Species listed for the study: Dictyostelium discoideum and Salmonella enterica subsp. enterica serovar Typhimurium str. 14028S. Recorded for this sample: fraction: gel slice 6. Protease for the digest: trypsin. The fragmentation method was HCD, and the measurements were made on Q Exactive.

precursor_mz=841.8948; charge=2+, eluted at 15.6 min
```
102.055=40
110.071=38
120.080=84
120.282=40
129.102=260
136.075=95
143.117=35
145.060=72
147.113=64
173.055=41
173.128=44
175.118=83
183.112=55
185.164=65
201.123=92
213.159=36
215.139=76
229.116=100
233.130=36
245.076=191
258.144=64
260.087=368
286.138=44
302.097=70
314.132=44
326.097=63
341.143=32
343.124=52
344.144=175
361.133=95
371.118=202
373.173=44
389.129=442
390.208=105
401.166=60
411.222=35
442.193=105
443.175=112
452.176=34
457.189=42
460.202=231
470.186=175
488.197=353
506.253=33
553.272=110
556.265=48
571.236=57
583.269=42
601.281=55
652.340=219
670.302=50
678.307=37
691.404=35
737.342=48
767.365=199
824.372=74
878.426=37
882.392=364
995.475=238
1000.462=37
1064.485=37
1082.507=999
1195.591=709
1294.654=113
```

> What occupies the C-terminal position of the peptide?
It is arginine (R).

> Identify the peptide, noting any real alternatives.
SGDEVISIDDVYGGTR
Assignment confidence: confident, 99%

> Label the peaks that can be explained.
{"102.055": "imm E", "136.075": "imm Y", "145.060": "b2+", "173.055": "int GD", "173.128": "int IS-CO", "175.118": "y1+", "183.112": "int IS-H2O", "185.164": "int VI-CO", "201.123": "int IS", "213.159": "int VI", "229.116": "int EV", "245.076": "int DE", "260.087": "b3+", "302.097": "int GDE", "344.144": "int DEV", "361.133": "a4+", "371.118": "b4-H2O+", "389.129": "b4+", "390.208": "y4+", "401.166": "int GDEV", "460.202": "a5+", "470.186": "b5-H2O+", "488.197": "b5+", "553.272": "y5+", "583.269": "b6-H2O+", "601.281": "b6+", "652.340": "y6+", "670.302": "b7-H2O+", "767.365": "y7+", "882.392": "y8+", "995.475": "y9+", "1082.507": "y10+", "1195.591": "y11+", "1294.654": "y12+"}

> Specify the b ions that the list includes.
b2, b3, b4, b5 and b6.